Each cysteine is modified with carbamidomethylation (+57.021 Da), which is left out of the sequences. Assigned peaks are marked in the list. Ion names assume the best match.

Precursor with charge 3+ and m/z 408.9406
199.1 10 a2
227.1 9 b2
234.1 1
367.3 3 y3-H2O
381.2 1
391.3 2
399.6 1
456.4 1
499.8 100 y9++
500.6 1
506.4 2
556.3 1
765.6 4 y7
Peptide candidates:
1. IIPK(+8.01)PVIAMVK(+8.01) | 0.90
Elemental formula: C46[13C]12H105N9[15N]4O12S; Calculated mass: 1223.8010 Da; Precursor error: -0.9 ppm; Matched intensity: 92%; Bonds covered: 2 of 10; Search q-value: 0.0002; Order not fixed by the main ion series: P3-K4, P5-K11

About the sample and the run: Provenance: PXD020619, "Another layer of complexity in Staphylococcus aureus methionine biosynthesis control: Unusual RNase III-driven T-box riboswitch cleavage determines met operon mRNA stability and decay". The sample was taken from Staphylococcus aureus subsp. aureus str. Newman. Conditions of this sample: strain: Newman; material: cells; medium: chemically defined medium without methionine; treatment: methionine addition after methionine deprivation; dose: 10 mM methionine. Protein cleavage by trypsin. Fragments were measured at unit resolution, so match them within 0.5 m/z.